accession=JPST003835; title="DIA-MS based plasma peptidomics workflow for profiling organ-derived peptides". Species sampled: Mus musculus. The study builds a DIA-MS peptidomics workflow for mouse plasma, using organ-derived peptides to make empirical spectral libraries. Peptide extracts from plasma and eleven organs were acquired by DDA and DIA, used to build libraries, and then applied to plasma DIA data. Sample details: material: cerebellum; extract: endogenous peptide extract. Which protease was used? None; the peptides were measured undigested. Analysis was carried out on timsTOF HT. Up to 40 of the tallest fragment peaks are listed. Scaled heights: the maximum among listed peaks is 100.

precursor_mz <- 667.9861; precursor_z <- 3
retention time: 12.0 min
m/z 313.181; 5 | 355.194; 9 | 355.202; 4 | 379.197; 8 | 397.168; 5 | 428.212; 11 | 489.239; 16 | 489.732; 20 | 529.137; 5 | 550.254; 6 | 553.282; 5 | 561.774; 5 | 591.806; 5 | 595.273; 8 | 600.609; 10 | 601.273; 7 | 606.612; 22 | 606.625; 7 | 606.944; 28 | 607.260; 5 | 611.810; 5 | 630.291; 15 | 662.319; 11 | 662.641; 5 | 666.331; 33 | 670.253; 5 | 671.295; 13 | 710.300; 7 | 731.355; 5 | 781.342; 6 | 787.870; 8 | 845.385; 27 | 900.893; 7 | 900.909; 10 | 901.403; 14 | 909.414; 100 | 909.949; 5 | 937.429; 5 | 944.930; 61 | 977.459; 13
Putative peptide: IAQDNEPEKPVADSETKM, secure
Modified residues: none
Formula: C83H136N22O33S
Calculated mass: 2000.9361 Da
Precursor error: +0.2 ppm
Intensity explained: 80%
Bond coverage: 12 of 17
Protein's organism: Mus musculus
Measured neutral mass: 2000.936 Da
Order not fixed by the main ion series: N5-E6, P7-E8, S14-E15, T16-M18
Peak identities: 909.414 is y16^2+, 944.930 is y17^2+, 666.331 is y12^2+, 606.944 is y16^3+ M+1, 845.385 is y15^2+, 606.612 is y16^3+, 489.239 is y9^2+, 630.291 is y17^3+, 901.403 is y16-NH3^2+ M+1, 671.295 is b6, 977.459 is y9, 662.319 is prec-NH3^3+, 428.212 is b4, 900.909 is y16-NH3^2+, 355.194 is PEK internal, 787.870 is y14^2+, 595.273 is y5, 379.197 is y3, 710.300 is y6, 781.342 is y7, 561.774 is b10^2+, 313.181 is b3, 553.282 is y10^2+